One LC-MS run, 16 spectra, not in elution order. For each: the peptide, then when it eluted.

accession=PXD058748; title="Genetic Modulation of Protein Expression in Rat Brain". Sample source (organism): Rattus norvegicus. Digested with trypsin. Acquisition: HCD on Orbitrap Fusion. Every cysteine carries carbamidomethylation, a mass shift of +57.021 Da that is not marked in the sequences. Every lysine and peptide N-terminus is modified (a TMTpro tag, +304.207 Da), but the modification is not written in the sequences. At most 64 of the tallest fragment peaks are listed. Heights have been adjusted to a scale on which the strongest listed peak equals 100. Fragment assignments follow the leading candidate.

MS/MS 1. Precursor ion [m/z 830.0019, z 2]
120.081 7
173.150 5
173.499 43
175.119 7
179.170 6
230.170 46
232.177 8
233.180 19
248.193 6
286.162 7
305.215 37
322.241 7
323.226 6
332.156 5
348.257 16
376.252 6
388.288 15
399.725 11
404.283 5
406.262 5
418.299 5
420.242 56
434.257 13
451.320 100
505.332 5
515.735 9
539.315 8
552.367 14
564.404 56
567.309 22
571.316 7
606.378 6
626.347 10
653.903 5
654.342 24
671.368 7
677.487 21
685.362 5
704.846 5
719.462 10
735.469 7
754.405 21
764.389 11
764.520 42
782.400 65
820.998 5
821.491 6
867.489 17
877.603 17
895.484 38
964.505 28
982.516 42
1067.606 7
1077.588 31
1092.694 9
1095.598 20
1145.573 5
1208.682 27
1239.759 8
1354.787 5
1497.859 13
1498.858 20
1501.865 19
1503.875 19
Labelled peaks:
451.320,y1
782.400,b4
420.242,b1
564.404,y2
982.516,b6
764.520,y4
895.484,b5
305.215,intact tag
1077.588,b7-18
964.505,b6-18
1208.682,b8
654.342,b3
567.309,b2
677.487,y3
754.405,a4
1095.598,b7
867.489,a5
877.603,y5
764.389,b4-18
626.347,a3
1092.694,y7
1239.759,y8
539.315,a2
120.081,Imm-F
1067.606,a7
821.491,parent-17^2
820.998,parent-18^2
ID: DFSQISILK, secure
tR = 86.6 min

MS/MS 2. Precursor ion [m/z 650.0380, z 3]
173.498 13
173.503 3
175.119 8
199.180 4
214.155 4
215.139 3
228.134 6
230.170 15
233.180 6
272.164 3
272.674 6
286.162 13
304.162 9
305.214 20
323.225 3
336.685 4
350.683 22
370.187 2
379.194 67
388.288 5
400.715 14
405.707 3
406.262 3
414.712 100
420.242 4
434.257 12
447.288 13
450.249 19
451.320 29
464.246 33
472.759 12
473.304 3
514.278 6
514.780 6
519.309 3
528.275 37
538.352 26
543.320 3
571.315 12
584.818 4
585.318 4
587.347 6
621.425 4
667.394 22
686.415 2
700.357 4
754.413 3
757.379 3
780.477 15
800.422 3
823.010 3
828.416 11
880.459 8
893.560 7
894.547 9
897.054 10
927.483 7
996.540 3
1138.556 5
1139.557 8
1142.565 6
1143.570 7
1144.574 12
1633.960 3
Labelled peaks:
414.712,b5^2
379.194,b4^2
528.275,b7^2
464.246,b6^2
451.320,y1
538.352,y2
350.683,b3^2
667.394,y3
305.214,intact tag
780.477,y4
286.162,b2^2
447.288,y5^2
571.315,b2
434.257,b1
828.416,b5
927.483,b6
893.560,y5
228.134,int(VQ)
585.318,b8^2 isotope
584.818,b8^2
700.357,b3
757.379,b4
800.422,a5
543.320,a2
405.707,b5-18^2
406.262,a1
370.187,b4-18^2
ID: EHEGAVQLLESK, secure
tR = 56.0 min

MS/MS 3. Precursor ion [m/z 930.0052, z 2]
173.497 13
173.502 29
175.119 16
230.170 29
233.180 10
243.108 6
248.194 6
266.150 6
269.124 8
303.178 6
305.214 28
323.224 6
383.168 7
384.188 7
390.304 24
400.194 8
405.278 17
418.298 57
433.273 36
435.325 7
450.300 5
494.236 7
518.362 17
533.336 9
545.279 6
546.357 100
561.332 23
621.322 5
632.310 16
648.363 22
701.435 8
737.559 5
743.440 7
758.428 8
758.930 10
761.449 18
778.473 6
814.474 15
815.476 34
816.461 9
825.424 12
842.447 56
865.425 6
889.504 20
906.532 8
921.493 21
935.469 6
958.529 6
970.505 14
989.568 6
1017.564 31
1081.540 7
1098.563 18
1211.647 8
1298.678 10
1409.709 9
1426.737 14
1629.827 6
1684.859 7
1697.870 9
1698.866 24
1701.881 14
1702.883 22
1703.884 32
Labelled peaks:
842.447,y7
433.273,b1
1017.564,b6
305.214,intact tag
561.332,b2
648.363,b3
921.493,parent-17^2
889.504,b5
1098.563,y9
761.449,b4
405.278,a1
632.310,y5
175.119,y1
970.505,y8
1426.737,y12
825.424,y7-17
1298.678,y11
1409.709,y12-17
533.336,a2
1211.647,y10
400.194,y3-17
1081.540,y9-17
743.440,b4-18
989.568,a6
545.279,y4
303.178,y2
ID: QQSLQQPLSQNQR, secure
tR = 25.6 min

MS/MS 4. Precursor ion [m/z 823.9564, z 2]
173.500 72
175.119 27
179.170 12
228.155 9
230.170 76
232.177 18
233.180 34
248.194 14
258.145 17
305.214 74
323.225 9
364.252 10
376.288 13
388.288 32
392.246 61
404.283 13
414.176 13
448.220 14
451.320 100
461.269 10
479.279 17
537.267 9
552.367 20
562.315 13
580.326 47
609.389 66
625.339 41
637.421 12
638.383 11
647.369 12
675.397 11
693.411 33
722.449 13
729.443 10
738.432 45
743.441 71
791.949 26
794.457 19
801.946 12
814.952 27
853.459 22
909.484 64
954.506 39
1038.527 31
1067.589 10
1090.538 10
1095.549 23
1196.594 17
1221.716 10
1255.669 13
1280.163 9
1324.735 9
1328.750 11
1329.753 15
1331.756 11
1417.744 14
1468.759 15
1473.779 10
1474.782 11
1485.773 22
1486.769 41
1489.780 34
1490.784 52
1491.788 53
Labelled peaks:
451.320,y1
305.214,intact tag
609.389,y3
909.484,b6
392.246,b1
580.326,b3
738.432,y4
954.506,y6
693.411,b4
1038.527,b7
814.952,parent-18^2
1095.549,b8
853.459,y5
552.367,y2
794.457,b5
479.279,b2
1196.594,b9
1255.669,y9
562.315,b3-18
675.397,b4-18
364.252,a1
1067.589,y7
461.269,b2-18
ID: SSTLTDEGTK, secure
tR = 27.6 min

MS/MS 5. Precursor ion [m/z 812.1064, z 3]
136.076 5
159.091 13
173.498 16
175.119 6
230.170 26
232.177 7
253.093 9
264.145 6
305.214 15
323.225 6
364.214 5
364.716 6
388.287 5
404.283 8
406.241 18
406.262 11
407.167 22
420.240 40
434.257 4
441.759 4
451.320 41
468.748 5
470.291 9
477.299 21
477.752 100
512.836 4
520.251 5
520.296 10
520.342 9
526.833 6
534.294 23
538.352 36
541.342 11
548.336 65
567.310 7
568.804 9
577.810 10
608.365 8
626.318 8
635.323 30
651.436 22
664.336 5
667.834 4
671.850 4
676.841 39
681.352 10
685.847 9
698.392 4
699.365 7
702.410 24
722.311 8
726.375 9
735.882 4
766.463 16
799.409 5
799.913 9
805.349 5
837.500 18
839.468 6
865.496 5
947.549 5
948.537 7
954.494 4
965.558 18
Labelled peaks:
477.752,b7^2
548.336,b3
451.320,y1
420.240,b6^2
676.841,b11-18^2
538.352,y2
635.323,b10^2
702.410,b5
534.294,b8^2
651.436,y3
407.167,int(PGHD)
477.299,b2
965.558,y6
837.500,y5
766.463,y4
305.214,intact tag
406.262,b1
577.810,b9^2
685.847,b11^2
726.375,b12-18^2
520.342,a3
568.804,b9-18^2
799.913,b13^2 isotope
253.093,int(HD)
626.318,b10-18^2
948.537,y6-17
839.468,b6
947.549,y6-18
468.748,b7-18^2
520.251,int(PGHDL)
799.409,b13^2
954.494,b7
ID: TAAPGHDLSDTVQADLSK, secure
tR = 60.6 min

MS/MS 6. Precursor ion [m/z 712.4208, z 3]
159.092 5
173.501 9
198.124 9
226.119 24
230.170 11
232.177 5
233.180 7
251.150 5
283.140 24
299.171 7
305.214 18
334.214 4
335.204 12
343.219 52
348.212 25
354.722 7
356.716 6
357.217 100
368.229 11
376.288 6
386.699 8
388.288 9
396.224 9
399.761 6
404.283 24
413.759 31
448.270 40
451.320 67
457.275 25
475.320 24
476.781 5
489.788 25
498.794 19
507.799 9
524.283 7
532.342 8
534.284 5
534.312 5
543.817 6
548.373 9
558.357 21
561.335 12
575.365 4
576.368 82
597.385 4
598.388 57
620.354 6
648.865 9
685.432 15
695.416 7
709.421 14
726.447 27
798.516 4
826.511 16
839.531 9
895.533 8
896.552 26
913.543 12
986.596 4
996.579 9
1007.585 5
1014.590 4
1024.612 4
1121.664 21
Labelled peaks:
357.217,b4^2
576.368,b3
451.320,y1
598.388,y2
448.270,b6-18^2
413.759,b5^2
726.447,y3
896.552,y5
457.275,b6^2
348.212,b4-18^2
226.119,int(PQ)
475.320,b2
283.140,int(PQG)
404.283,b1
558.357,b3-18
1121.664,y7
498.794,b7-18^2
305.214,intact tag
826.511,b5
709.421,y3-17
913.543,b6
561.335,y7^2
648.865,b10^2
507.799,b7^2
996.579,b7-18
839.531,y4
548.373,a3
396.224,int(PQGL)
198.124,int(PQ-28)
895.533,b6-18
695.416,b4-18
524.283,int(PQGLQ)
299.171,int(QGL)
376.288,a1
620.354,b9^2
251.150,int(HL)
1007.585,y6-17
1024.612,y6
1014.590,b7
798.516,a5
986.596,a7
ID: VATHLSTPQGLQFK, secure
tR = 66.9 min

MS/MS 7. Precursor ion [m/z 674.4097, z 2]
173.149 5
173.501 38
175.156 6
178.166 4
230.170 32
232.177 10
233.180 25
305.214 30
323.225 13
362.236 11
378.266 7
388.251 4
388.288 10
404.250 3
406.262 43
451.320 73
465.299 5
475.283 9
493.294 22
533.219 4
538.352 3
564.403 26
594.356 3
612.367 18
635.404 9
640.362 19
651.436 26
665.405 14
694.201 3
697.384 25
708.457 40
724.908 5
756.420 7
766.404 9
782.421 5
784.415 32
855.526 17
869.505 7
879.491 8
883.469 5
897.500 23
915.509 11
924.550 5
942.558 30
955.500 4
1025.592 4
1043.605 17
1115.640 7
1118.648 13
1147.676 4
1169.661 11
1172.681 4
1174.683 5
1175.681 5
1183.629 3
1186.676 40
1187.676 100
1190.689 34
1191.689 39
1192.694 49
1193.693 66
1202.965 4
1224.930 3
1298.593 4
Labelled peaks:
451.320,y1
406.262,b1
708.457,y4
784.415,b5
305.214,intact tag
942.558,y6
651.436,y3
564.403,y2
697.384,b4
897.500,b6
493.294,b2
640.362,b3
612.367,a3
855.526,y5
665.405,parent-18^2
766.404,b5-18
475.283,b2-18
879.491,b6-18
378.266,a1
756.420,a5
869.505,a6
924.550,y6-18
465.299,a2
ID: TSFGSLK, secure
tR = 49.9 min

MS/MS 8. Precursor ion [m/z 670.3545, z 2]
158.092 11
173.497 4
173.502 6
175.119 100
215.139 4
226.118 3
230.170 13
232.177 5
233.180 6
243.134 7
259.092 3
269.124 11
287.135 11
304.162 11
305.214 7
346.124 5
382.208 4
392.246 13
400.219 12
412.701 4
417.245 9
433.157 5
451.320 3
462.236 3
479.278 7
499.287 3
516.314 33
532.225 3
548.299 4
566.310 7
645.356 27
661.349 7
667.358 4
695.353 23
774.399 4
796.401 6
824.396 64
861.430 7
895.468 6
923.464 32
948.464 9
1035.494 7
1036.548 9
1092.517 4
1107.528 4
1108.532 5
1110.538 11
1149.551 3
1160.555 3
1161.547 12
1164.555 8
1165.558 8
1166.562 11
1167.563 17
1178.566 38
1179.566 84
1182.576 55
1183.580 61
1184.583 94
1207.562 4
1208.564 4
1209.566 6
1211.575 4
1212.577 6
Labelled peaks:
175.119,y1
824.396,b5
516.314,y4
923.464,b6
645.356,y5
695.353,b4
392.246,b1
400.219,y3-17
304.162,y2
158.092,y1-17
287.135,y2-17
417.245,y3
1036.548,b7
948.464,y8
479.278,b2
566.310,b3
661.349,parent-18^2
243.134,int(LE)
305.214,intact tag
861.430,y7
895.468,a6
796.401,a5
433.157,int(SSEE)
346.124,int(SEE)
774.399,y6
215.139,int(LE-28)
667.358,a4
548.299,b3-18
259.092,int(EE)
499.287,y4-17
ID: SSSEEVLER, secure
tR = 22.7 min

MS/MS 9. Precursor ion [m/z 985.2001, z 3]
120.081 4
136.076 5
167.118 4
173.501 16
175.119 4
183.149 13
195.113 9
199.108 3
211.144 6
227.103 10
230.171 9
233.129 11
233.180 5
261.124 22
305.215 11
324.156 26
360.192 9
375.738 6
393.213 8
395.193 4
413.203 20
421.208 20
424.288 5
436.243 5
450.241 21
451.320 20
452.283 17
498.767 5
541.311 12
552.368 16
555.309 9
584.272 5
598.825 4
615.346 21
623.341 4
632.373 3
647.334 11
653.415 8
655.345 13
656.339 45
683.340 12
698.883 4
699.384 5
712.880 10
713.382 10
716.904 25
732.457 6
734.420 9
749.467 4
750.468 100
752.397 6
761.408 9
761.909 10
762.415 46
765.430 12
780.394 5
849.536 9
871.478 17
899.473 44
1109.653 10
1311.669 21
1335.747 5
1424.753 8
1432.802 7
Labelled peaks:
750.468,y4
762.415,b3
656.339,b8^2
899.473,b4
324.156,int(PPE)
716.904,y10^2
261.124,int(PY)
615.346,b2
450.241,b4^2
1311.669,b8
413.203,int(PISD)
451.320,y1
421.208,int(PPPE)
871.478,a4
452.283,b1
552.368,y2
183.149,int(PI-28)
765.430,y11^2
683.340,int(PPEPYV)
233.129,int(PY-28)
305.215,intact tag
647.334,b8-18^2
713.382,b9^2 isotope
1109.653,y7
227.103,int(PE)
761.909,b10^2 isotope
712.880,b9^2
195.113,int(PP)
734.420,a3
555.309,b6^2
761.408,b10^2
360.192,int(PYV)
849.536,y5
653.415,y3
1424.753,b9
1432.802,y10
211.144,int(PI)
732.457,y4-18
375.738,y4^2
752.397,b10-18^2
498.767,b5^2
424.288,a1
1335.747,y9
136.076,Imm-Y
584.272,int(PPEPY)
623.341,int(PISDLP)
167.118,int(PP-28)
598.825,b7^2
120.081,Imm-F
199.108,int(PT)
ID: FYFHPISDLPPPEPYVPTTK, secure
tR = 92.1 min

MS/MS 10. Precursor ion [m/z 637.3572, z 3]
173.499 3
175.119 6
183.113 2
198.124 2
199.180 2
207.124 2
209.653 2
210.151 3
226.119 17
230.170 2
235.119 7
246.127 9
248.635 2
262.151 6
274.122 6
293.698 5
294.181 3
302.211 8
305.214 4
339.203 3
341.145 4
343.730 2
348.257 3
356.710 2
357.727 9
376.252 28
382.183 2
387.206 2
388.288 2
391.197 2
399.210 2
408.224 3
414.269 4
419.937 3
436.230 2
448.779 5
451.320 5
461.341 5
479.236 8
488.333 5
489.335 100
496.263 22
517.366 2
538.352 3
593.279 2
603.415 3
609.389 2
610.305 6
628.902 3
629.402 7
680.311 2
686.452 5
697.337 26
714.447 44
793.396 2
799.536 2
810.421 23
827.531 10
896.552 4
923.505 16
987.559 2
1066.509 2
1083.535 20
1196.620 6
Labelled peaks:
489.335,b2
714.447,b4
376.252,b1
697.337,y6
810.421,y7
496.263,y4
1083.535,y9
226.119,int(PQ)
923.505,y8
827.531,b5
246.127,int(IC-28)
479.236,y4-17
235.119,int(PH)
610.305,y5
175.119,y1
262.151,y2
1196.620,y10
274.122,int(IC)
686.452,a4
461.341,a2
305.214,intact tag
348.257,a1
339.203,int(LPQ)
207.124,int(PH-28)
382.183,y3-17
593.279,y5-17
387.206,int(ICL)
198.124,int(PQ-28)
680.311,y6-17
248.635,y4^2
399.210,y3
1066.509,y9-17
799.536,a5
987.559,b6
793.396,y7-17
ID: ALPQICLLSNPHSR, secure
tR = 73.1 min

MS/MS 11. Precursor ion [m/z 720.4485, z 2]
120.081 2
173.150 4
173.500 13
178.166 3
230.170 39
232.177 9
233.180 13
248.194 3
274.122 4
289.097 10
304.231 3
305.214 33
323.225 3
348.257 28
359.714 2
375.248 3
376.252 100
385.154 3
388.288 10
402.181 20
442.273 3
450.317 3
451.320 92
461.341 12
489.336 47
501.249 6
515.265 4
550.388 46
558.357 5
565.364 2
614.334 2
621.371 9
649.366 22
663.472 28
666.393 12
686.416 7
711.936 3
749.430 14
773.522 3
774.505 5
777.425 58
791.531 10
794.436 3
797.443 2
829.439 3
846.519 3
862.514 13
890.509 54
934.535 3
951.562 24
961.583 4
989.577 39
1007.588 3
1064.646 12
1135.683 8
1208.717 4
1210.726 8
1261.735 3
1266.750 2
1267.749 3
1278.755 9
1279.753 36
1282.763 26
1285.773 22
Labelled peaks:
376.252,b1
451.320,y1
777.425,b4
890.509,b5
489.336,b2
550.388,y2
989.577,b6
305.214,intact tag
348.257,a1
663.472,y3
951.562,y5
649.366,b3
402.181,int(ICQ)
749.430,a4
862.514,a5
461.341,a2
1064.646,y6
289.097,int(CQ)
791.531,y4
621.371,a3
501.249,int(CQLV)
774.505,y4-17
515.265,int(ICQL)
961.583,a6
274.122,int(IC)
773.522,y4-18
934.535,y5-17
711.936,parent-17^2
ID: AICQLVK, secure
tR = 60.1 min

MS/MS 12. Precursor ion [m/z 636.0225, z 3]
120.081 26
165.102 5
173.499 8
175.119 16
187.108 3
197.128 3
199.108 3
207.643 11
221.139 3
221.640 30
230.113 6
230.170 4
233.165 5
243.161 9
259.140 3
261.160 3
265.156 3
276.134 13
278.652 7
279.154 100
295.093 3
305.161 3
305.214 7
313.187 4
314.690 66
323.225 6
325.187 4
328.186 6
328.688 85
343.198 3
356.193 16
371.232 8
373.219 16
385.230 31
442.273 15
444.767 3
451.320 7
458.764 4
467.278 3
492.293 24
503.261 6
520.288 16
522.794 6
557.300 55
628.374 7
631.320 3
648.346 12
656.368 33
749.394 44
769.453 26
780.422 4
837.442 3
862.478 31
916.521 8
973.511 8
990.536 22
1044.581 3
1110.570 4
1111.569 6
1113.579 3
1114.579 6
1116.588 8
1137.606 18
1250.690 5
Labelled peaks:
279.154,b2^2
328.688,b3^2
557.300,b2
749.394,y6
656.368,b3
385.230,b4^2
862.478,y7
221.640,b1^2
120.081,Imm-F
769.453,b4
990.536,y8
1137.606,y9
373.219,y3
356.193,y3-17
175.119,y1
520.288,y4
442.273,b1
276.134,int(FQ)
648.346,y5
973.511,y8-17
916.521,b5
305.214,intact tag
628.374,a3
503.261,y4-17
328.186,int(DVL)
230.113,int(TQ)
522.794,b6^2
1250.690,y10
233.165,int(LF-28)
458.764,b5^2
325.187,int(QIT-18)
259.140,y2-17
199.108,int(PT)
631.320,y5-17
261.160,int(LF)
1044.581,b6
343.198,int(QIT)
ID: HDVLFQITQFPTR, secure
tR = 83.7 min

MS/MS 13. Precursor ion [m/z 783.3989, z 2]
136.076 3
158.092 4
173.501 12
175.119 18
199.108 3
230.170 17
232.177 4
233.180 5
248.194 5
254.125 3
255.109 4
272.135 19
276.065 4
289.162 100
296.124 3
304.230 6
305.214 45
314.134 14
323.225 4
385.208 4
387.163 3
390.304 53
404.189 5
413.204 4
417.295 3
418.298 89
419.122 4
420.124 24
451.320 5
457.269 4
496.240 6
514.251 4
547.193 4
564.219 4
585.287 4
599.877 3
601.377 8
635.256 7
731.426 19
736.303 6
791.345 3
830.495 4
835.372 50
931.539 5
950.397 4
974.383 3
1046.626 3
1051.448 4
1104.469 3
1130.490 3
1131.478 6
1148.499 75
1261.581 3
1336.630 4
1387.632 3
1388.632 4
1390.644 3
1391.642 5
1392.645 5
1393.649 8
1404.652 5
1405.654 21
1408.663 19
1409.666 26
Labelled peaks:
289.162,y2
418.298,b1
1148.499,y10
390.304,a1
835.372,y7
305.214,intact tag
272.135,y2-17
731.426,b4
175.119,y1
314.134,int(PTD)
635.256,y5
736.303,y6
1131.478,y10-17
931.539,b6
404.189,y3
950.397,y8
547.193,y4-17
1051.448,y9
276.065,int(CD)
158.092,y1-17
585.287,int(PTDVTA)
514.251,int(PTDVT)
564.219,y4
413.204,int(PTDV)
830.495,b5
387.163,y3-17
1130.490,y10-18
199.108,int(PT)
296.124,int(PTD-18)
ID: LPTDVTACDNR, secure
tR = 38.6 min

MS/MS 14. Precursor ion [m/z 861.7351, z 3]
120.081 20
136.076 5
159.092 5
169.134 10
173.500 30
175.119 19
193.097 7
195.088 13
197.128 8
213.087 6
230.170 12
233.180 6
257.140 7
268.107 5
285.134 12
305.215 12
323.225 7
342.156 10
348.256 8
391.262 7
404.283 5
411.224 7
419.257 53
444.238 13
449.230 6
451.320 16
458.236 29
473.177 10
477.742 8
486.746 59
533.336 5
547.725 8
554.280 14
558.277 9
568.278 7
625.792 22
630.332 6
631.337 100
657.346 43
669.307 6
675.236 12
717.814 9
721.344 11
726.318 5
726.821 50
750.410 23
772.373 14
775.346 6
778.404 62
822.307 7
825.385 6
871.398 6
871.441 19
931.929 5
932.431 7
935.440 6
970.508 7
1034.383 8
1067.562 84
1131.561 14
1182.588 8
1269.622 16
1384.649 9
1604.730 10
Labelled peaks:
631.337,b3
1067.562,y9-64
778.404,b4
486.746,b6^2
419.257,b1
726.821,b10^2
657.346,y5-64
458.236,b5^2
750.410,a4
625.792,b8^2
120.081,Imm-F
871.441,y7-64
175.119,y1
1269.622,y11-64
772.373,y6-64
1131.561,y9
195.088,int(HG)
305.215,intact tag
285.134,int(FH)
721.344,y5
342.156,int(FHG)
1604.730,y14-64
169.134,int(PV-28)
473.177,int(HGYD)
717.814,b10-18^2
558.277,y4-64
1384.649,y12-64
197.128,int(PV)
477.742,b6-18^2
1182.588,y10-64
257.140,int(FH-28)
411.224,int(DPVV)
970.508,y8-64
932.431,b14^2 isotope
391.262,a1
568.278,b7^2
449.230,b5-18^2
935.440,y7
669.307,b9^2
213.087,int(PD)
775.346,b11^2
159.092,Imm-W
931.929,b14^2
136.076,Imm-Y
ID: NPDFHGYDSDPVVDVWNM[Oxidation]R, secure
tR = 75.6 min

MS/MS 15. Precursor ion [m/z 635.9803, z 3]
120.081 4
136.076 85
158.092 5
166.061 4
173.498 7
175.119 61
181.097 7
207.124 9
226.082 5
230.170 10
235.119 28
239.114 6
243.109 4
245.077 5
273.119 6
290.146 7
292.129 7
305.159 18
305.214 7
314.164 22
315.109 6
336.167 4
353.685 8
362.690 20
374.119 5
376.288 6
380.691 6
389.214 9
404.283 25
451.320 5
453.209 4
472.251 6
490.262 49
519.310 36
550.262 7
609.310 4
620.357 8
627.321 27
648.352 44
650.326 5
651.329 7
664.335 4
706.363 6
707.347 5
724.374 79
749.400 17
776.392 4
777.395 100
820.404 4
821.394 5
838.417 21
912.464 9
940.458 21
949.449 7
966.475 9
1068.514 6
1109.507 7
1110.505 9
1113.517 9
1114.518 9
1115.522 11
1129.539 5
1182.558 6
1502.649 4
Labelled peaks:
777.395,b4
136.076,Imm-Y
724.374,y6
175.119,y1
490.262,y4
648.352,b3
519.310,b2
235.119,int(PH)
627.321,y5
404.283,b1
314.164,y5^2
838.417,y7
940.458,b5
362.690,y6^2
305.159,y5-18^2
749.400,a4
966.475,y8
389.214,y3
207.124,int(PH-28)
912.464,a5
620.357,a3
353.685,y6-18^2
292.129,int(YQ)
949.449,y8-17
290.146,y2
305.214,intact tag
550.262,int(PHTVD)
706.363,y6-18
273.119,y2-17
1182.558,b7
472.251,y4-18
376.288,a1
1068.514,b6
239.114,int(HT)
821.394,y7-17
158.092,y1-17
1129.539,y9
245.077,int(DE)
374.119,int(DEE)
707.347,y6-17
820.404,y7-18
453.209,int(HTVD)
609.310,y5-18
1502.649,y12
243.109,int(QN)
336.167,int(PHT)
ID: VDEEYQNPHTVDR, secure
tR = 22.1 min

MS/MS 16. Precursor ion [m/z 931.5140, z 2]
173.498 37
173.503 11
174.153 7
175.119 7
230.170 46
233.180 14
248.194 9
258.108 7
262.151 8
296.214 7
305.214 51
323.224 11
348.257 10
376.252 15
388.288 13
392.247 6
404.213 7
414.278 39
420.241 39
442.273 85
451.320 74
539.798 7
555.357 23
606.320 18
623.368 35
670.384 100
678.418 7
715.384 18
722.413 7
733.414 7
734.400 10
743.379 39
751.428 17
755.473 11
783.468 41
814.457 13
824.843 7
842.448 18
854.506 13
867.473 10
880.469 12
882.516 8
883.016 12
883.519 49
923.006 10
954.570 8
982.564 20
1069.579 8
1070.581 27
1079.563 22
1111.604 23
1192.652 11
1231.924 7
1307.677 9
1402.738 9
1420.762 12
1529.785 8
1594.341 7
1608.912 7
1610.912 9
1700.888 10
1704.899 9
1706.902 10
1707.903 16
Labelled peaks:
670.384,b3
442.273,b1
451.320,y1
305.214,intact tag
783.468,b4
414.278,a1
623.368,y3
555.357,b2
1111.604,b7
1079.563,y7
982.564,b6
751.428,y4
854.506,b5
880.469,y5
1420.762,y10
1192.652,y8
755.473,a4
734.400,y4-17
923.006,parent-17^2
1307.677,y9
1402.738,y10-18
954.570,a6
258.108,int(QE)
733.414,y4-18
ID: HLDIAQEQGDK, secure
tR = 33.6 min